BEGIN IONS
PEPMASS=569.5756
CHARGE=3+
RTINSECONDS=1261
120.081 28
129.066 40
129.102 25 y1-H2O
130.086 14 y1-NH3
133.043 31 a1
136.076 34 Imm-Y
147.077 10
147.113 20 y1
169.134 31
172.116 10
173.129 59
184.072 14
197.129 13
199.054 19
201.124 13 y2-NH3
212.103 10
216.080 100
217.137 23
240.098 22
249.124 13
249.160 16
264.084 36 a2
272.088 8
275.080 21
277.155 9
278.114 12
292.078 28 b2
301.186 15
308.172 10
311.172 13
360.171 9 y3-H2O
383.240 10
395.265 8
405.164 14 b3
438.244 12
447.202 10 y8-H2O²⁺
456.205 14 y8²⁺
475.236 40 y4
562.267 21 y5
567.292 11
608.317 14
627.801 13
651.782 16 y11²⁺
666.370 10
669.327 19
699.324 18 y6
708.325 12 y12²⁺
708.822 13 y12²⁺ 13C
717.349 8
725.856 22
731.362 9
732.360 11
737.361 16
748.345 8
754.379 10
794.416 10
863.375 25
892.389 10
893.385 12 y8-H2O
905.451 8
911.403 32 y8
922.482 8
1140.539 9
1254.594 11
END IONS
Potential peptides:
1. C(cam)MLYNNPDHSPC(cam)AK, 0.99
PTMs: carbamidomethylation on C1 and carbamidomethylation on C12; Molecular formula: C70H107N21O23S3; Monoisotopic mass: 1705.7011 Da; Mass error: +2.3 ppm; Precursor neutral mass: 1705.705 Da
Likely also present: EQPVNSMQQVEHGPK (3+), giving 301.186 -> y3, 438.244 -> y4, 567.292 -> y5, 794.416 -> y7, 922.482 -> y8, 1254.594 -> y11

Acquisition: The runs appear to be proteomic (1 µg total) injections of what may be sand samples, possibly extracted with acetic acid. They fall into two groups (e1 and e2) with three runs each. Peptides were produced with trypsin as the protease. MS/MS fragmentation: HCD.